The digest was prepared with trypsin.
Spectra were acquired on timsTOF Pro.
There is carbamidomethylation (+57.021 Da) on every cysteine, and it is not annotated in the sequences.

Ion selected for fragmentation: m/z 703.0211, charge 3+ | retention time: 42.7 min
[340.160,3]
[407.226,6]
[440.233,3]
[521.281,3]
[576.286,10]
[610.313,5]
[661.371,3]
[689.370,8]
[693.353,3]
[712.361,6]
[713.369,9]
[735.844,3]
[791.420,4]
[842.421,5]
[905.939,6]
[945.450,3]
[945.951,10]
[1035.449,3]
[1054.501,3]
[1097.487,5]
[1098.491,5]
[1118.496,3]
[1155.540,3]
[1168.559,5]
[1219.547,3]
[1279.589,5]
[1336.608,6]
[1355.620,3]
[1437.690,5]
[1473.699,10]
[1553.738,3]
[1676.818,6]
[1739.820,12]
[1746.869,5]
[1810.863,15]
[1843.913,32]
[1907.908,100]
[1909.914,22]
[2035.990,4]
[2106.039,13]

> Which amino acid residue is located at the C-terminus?
K (lysine).

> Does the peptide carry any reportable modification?
Yes, namely oxidation on M12.

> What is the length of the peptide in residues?
It has 19 residues.

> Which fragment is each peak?
407.226: y3
712.361: y6
1118.496: y9
1219.547: y10
1739.820: y15
1810.863: y16
905.939: y16 2+
1907.908: y17
2035.990: y18
1553.738: b15
1054.501: y9-CH4SO
1155.540: y10-CH4SO
1843.913: y17-CH4SO
945.450: y17-H2O 2+
945.951: y17-NH3 2+
521.281: b6-H2O
1279.589: b12-NH3
340.160: int PAGN
576.286: int PAGNVH

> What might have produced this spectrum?
1) AKPAGNVHLTCM(ox)VTGFYPK [99%]

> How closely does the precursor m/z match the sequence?
+1.1 ppm, based on a calculated m/z of 703.0203.

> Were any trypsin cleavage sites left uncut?
No, none.

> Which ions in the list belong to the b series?
b15.

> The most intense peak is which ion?
m/z 1907.908 is assigned as y17, that is, the last 17 residues (PAGNVHLTCMVTGFYPK), charge 1+.